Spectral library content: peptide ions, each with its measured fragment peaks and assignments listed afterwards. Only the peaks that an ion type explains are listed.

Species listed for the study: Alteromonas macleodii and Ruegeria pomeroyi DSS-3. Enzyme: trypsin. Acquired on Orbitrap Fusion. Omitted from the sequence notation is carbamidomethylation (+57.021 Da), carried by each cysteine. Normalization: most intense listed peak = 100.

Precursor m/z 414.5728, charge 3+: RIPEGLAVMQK
```
553.309 100% (b5)
406.212 40% (y3)
270.192 38% (b2)
576.317 34% (y5)
496.290 29% (b4)
258.144 26% (y2-NH3)
666.393 23% (b6)
175.119 23% (b3-H2O(2+))
505.280 22% (y4)
260.106 22% (internal MQ)
638.397 21% (a6)
525.314 18% (a5)
257.161 16% (y2-H2O)
275.171 16% (y2)
302.153 15% (internal AVM)
242.197 13% (a2)
171.113 12% (internal GL)
284.124 11% (internal PEG)
737.430 9% (b7)
468.293 9% (a4)
240.134 8% (b4-NH3(2+))
709.435 7% (a7)
535.298 7% (b5-H2O)
199.107 6% (internal PE-CO)
248.650 5% (b4(2+))
227.102 5% (internal PE)
184.126 4% (b3(2+))
```
ID confidence: firm

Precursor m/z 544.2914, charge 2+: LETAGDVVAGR
```
845.447 100% (y9)
215.139 93% (a2)
175.119 92% (y1)
673.362 85% (y7)
243.134 62% (b2)
744.405 57% (y8)
501.313 51% (y5)
402.245 34% (y4)
173.092 27% (internal TA)
303.177 21% (y3)
616.339 21% (y6)
158.092 21% (y1-NH3)
974.497 19% (y10)
344.181 15% (b3)
326.170 13% (b3-H2O)
155.081 12% (internal TA-H2O)
244.092 10% (internal AGD)
232.139 10% (y2)
```
ID confidence: firm